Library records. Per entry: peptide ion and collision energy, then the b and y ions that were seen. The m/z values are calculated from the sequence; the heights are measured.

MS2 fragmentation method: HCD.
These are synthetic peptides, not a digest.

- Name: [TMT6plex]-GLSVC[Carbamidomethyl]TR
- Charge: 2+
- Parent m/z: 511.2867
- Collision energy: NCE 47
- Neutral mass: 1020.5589
| m/z | Rel. Int. | assignment |
| ---: | ---: | ---: |
| 175.119 | 55 | y1 |
| 276.167 | 13 | y2 |
| 287.192 | 23 | b1 |
| 400.276 | 33 | b2 |
| 436.197 | 8 | y3 |
| 487.308 | 100 | b3 |
| 535.266 | 5 | y4 |
| 586.376 | 28 | b4 |
| 622.298 | 9 | y5 |
| 735.382 | 4 | y6 |
| 746.407 | 6 | b5 |

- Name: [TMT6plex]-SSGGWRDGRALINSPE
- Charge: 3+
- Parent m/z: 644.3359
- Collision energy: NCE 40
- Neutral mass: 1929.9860
| m/z | Rel. Int. | assignment |
| ---: | ---: | ---: |
| 148.060 | 6 | y1 |
| 245.113 | 100 | y2 |
| 317.202 | 3 | b1 |
| 332.145 | 11 | y3 |
| 404.234 | 2 | b2 |
| 430.732 | 5 | b6(2+) |
| 446.188 | 1 | y4 |
| 461.256 | 5 | b3 |
| 488.246 | 16 | b7(2+) |
| 516.757 | 3 | b8(2+) |
| 518.277 | 12 | b4 |
| 594.807 | 4 | b9(2+) |
| 630.326 | 1 | b10(2+) |
| 686.868 | 3 | b11(2+) |
| 704.357 | 5 | b5 |
| 707.365 | 1 | y12(2+) |
| 743.393 | 6 | y7 |
| 764.387 | 1 | y14(2+) |
| 800.431 | 8 | b13(2+) |
| 807.903 | 2 | y15(2+) |
| 956.516 | 10 | y9 |
| 975.485 | 2 | b7 |
| 1071.543 | 4 | y10 |

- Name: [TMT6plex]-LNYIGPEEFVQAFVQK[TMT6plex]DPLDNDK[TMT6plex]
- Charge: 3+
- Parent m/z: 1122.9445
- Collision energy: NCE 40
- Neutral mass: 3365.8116
| m/z | Rel. Int. | assignment |
| ---: | ---: | ---: |
| 343.254 | 37 | b1 |
| 376.276 | 73 | y1 |
| 457.297 | 81 | b2 |
| 491.303 | 9 | y2 |
| 605.346 | 46 | y3 |
| 620.361 | 100 | b3 |
| 701.901 | 3 | y8(2+) |
| 720.373 | 16 | y4 |
| 733.445 | 72 | b4 |
| 765.930 | 3 | y9(2+) |
| 790.466 | 45 | b5 |
| 815.464 | 3 | y10(2+) |
| 833.457 | 4 | y5 |
| 888.998 | 3 | y11(2+) |
| 924.517 | 3 | y12(2+) |
| 930.509 | 98 | y6 |
| 988.546 | 6 | y13(2+) |
| 1016.561 | 16 | b7 |
| 1038.080 | 2 | y14(2+) |
| 1045.536 | 15 | y7 |
| 1145.604 | 33 | b8 |
| 1219.162 | 6 | b17(2+) |
| 1292.672 | 17 | b9 |
| 1391.741 | 8 | b10 |
| 1402.794 | 5 | y8 |
| 1519.799 | 4 | b11 |
| 1530.853 | 2 | y9 |
| 1590.837 | 3 | b12 |
| 1629.921 | 2 | y10 |

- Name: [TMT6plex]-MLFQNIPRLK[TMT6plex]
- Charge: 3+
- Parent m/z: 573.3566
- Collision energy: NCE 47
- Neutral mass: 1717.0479
| m/z | Rel. Int. | assignment |
| ---: | ---: | ---: |
| 361.211 | 76 | b1 |
| 371.760 | 11 | y4(2+) |
| 376.276 | 100 | y1 |
| 474.295 | 99 | b2 |
| 489.360 | 46 | y2 |
| 621.363 | 64 | b3 |
| 742.514 | 14 | y4 |
| 749.422 | 39 | b4 |
| 863.465 | 36 | b5 |
| 969.641 | 7 | y6 |
| 1097.699 | 8 | y7 |
| 1244.768 | 8 | y8 |

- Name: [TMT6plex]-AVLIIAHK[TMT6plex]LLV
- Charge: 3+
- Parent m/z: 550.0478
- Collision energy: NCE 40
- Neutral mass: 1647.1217
| m/z | Rel. Int. | assignment |
| ---: | ---: | ---: |
| 231.170 | 7 | y2 |
| 301.207 | 8 | b1 |
| 400.276 | 28 | b2 |
| 419.789 | 2 | y5(2+) |
| 474.316 | 10 | b7(2+) |
| 513.360 | 87 | b3 |
| 626.444 | 100 | b4 |
| 652.945 | 2 | b8(2+) |
| 701.512 | 17 | y4 |
| 739.528 | 37 | b5 |
| 810.565 | 44 | b6 |
| 838.571 | 10 | y5 |
| 909.608 | 9 | y6 |
| 1022.692 | 3 | y7 |

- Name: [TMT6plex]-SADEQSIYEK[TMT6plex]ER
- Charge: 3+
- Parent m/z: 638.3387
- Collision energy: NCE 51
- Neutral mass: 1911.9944
| m/z | Rel. Int. | assignment |
| ---: | ---: | ---: |
| 175.119 | 46 | y1 |
| 304.162 | 5 | y2 |
| 317.202 | 25 | b1 |
| 388.239 | 19 | b2 |
| 503.266 | 100 | b3 |
| 632.309 | 33 | b4 |
| 661.419 | 4 | y3 |
| 760.367 | 16 | b5 |
| 790.462 | 2 | y4 |
| 847.399 | 9 | b6 |
| 953.525 | 4 | y5 |
| 960.484 | 1 | b7 |
| 1066.609 | 1 | y6 |
| 1153.641 | 2 | y7 |

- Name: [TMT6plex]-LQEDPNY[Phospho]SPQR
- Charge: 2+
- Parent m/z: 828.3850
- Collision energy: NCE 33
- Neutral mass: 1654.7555
| m/z | Rel. Int. | assignment |
| ---: | ---: | ---: |
| 175.119 | 11 | y1 |
| 303.178 | 1 | y2 |
| 343.254 | 18 | b1 |
| 400.230 | 8 | y3 |
| 471.313 | 10 | b2 |
| 487.262 | 6 | y4 |
| 600.355 | 11 | b3 |
| 715.382 | 100 | b4 |
| 730.292 | 2 | y5 |
| 844.335 | 1 | y6 |
| 926.478 | 3 | b6 |
| 941.388 | 88 | y7 |
| 1056.415 | 6 | y8 |
| 1169.508 | 4 | b7 |
| 1185.457 | 2 | y9 |
| 1256.540 | 5 | b8 |
| 1313.516 | 1 | y10 |
| 1481.651 | 3 | b10 |